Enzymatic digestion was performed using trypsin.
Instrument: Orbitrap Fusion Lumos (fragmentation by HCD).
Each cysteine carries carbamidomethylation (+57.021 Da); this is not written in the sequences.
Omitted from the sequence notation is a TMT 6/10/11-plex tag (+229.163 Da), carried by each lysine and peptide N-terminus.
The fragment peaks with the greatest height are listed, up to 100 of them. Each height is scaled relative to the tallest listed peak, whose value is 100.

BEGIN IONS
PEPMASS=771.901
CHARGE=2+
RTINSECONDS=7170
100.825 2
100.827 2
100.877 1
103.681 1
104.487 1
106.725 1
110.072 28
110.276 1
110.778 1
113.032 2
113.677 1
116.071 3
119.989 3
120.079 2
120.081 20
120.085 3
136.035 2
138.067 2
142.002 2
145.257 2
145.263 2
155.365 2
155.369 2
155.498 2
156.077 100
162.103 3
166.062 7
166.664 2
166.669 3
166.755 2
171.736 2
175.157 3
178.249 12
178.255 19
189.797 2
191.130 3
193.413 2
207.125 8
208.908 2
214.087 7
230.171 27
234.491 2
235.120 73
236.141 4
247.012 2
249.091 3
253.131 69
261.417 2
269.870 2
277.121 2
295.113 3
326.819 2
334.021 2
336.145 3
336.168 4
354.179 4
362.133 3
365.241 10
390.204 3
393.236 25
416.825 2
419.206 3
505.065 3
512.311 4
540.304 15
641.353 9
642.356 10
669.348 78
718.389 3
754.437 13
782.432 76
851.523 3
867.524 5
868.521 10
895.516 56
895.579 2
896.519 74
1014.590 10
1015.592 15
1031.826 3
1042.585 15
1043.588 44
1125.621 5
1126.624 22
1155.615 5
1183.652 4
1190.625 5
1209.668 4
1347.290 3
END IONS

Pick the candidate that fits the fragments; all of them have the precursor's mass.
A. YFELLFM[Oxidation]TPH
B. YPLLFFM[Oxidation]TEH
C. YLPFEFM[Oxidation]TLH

YFELLFM[Oxidation]TPH (A). Matching b and y ions: 9 for A, 2 for B and 2 for C.

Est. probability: 0.99
Fragment ions:
- 110.072: imm(H)
- 120.081: imm(F)
- 138.067: y1-H2O
- 156.077: y1
- 230.171: cleaved tag
- 235.120: y2-H2O
- 249.091: internal-M[Oxidation]T
- 253.131: y2
- 277.121: internal-FE
- 295.113: internal-FM[Oxidation]
- 336.168: y3-H2O
- 354.179: y3
- 365.241: a1
- 390.204: internal-FEL
- 393.236: b1
- 512.311: a2
- 540.304: b2
- 641.353: a3
- 669.348: b3
- 754.437: a4
- 782.432: b4
- 867.524: a5
- 895.516: b5
- 1014.590: a6
- 1042.585: b6
- 1125.621: b7-CH4SO